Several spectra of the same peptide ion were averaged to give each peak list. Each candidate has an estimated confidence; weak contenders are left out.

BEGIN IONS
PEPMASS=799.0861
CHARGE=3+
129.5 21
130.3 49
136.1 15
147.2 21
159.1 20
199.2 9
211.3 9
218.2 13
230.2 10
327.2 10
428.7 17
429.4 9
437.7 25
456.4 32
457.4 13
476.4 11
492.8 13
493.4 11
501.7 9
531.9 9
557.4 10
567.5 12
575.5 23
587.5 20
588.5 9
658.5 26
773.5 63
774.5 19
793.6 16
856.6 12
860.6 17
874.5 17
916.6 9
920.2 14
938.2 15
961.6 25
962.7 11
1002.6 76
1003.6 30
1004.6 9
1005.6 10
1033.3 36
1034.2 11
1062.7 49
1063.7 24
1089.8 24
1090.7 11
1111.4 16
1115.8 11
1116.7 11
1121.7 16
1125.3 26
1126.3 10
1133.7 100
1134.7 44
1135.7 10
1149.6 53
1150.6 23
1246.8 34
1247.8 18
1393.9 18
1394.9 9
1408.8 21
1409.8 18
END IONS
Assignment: RLADMADTQFIATTFRPEIAK
ID confidence: confident
Formula: C106H171N29O32S
Calculated monoisotopic mass: 2394.2366 Da
Cleavages seen: 15 of 20
Order not shown by the fragments: R1-D4, F15-R16, P17-E18
Peaks accounted for:
y1: 147.2
y2: 218.2
b4: 456.4
b4 isotope: 457.4
y9(2+): 531.9
y5: 557.4
y10(2+): 567.5
b10(2+): 575.5
b5: 587.5
b5 isotope: 588.5
b6: 658.5
b7: 773.5
b7 isotope: 774.5
precursor-H2O(3+): 793.6
b8-H2O: 856.6
y7: 860.6
b8: 874.5
b16(2+): 920.2
y8: 961.6
y8 isotope: 962.7
b9: 1002.6
b9 isotope: 1003.6
b18(2+): 1033.3
y9: 1062.7
b19(2+): 1089.8
y20-H2O(2+): 1111.4
b20(2+): 1125.3
y10: 1133.7
y10 isotope: 1134.7
b10: 1149.6
b10 isotope: 1150.6
y11: 1246.8
y11 isotope: 1247.8
y12: 1393.9
y12 isotope: 1394.9

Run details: Sampled organism(s): Zea mays. MS2 fragmentation method: HCD. Expect fragment mass errors of up to 0.5 m/z.